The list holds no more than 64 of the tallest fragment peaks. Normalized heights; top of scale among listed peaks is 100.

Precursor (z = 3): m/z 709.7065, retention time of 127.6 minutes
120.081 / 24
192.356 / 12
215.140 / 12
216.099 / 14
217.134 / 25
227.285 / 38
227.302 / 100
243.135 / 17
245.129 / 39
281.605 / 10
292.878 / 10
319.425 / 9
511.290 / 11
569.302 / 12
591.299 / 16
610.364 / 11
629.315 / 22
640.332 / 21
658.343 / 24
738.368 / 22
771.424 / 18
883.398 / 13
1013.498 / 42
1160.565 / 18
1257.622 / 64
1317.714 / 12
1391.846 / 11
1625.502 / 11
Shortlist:
1) IESLSQLVPFFQFSEVEK (probable, 90%)
Theoretical neutral mass: 2126.0936 Da
Error: +1.9 ppm
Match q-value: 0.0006
Measured neutral mass: 2126.098 Da
Residues whose order the peaks leave open: I1-E2, S3-Q6, F11-Q12, S14-K18
Annotation:
120.081 / 24 <Imm-F>
192.356 / 12 <?>
215.140 / 12 <a2>
216.099 / 14 <internal SQ>
217.134 / 25 <internal PF-CO>
227.285 / 38 <?>
227.302 / 100 <?>
243.135 / 17 <b2>
245.129 / 39 <internal PF>
281.605 / 10 <?>
292.878 / 10 <?>
319.425 / 9 <?>
511.290 / 11 <?>
569.302 / 12 <?>
591.299 / 16 <y5>
610.364 / 11 <?>
629.315 / 22 <y10^2>
640.332 / 21 <b6-H2O>
658.343 / 24 <b6>
738.368 / 22 <y6>
771.424 / 18 <b7>
883.398 / 13 <?>
1013.498 / 42 <y8>
1160.565 / 18 <y9>
1257.622 / 64 <y10>
1317.714 / 12 <?>
1391.846 / 11 <?>
1625.502 / 11 <?>

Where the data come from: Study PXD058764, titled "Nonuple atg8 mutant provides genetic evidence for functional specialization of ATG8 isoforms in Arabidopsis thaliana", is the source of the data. Sample organism: Arabidopsis thaliana. Sample conditions: strain: Col-0; material: seedlings, 7-day-old; extract: streptavidin pull-down of biotinylated proteins, on-bead trypsin digest. Proteins were cut into peptides with trypsin. How were the spectra acquired? On Orbitrap Exploris 480, using HCD.